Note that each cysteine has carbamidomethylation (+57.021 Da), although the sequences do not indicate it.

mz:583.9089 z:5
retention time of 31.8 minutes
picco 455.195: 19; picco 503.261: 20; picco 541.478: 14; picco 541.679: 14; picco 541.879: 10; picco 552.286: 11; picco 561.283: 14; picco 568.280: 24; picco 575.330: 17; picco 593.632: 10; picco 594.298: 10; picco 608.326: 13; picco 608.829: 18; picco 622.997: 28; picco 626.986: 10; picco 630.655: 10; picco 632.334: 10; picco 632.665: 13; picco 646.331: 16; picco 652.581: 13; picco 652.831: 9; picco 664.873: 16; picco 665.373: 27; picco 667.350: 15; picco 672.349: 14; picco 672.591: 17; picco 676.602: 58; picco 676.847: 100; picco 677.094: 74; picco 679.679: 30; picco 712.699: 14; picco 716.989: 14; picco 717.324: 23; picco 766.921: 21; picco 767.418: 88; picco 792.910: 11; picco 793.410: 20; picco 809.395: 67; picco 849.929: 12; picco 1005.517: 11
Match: VLPPMEIVFLDREEKNPVYSFQHK - probable, 90%
Modified residues: none
Monoisotopic mass: 2914.5051 Da
Precursor mass error: +1.0 ppm
Protein's organism: Myxococcus xanthus
Measured neutral mass: 2914.508 Da
Stretches of unproven order: V1-L2, P3-M5, L10-N16, P17-V18, S20-K24
Matched peaks: y6 = 809.40, y16^3 = 679.68, PPMEI internal = 568.28, y8^2 = 503.26, y19^3 = 793.41, PPME internal = 455.20, y5 = 646.33, b6 = 667.35, y22^5 iso1 = 541.68, y22^5 = 541.48, y17^3 = 712.70, y8 = 1005.52, y15^3 = 630.66, y22^5 iso2 = 541.88

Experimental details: The origin of the sample is Myxococcus xanthus DK 1622. The sample: strain: DK1622 background; material: cells. The proteins were cleaved with trypsin. Spectra from Orbitrap Exploris 480, fragmentation method HCD.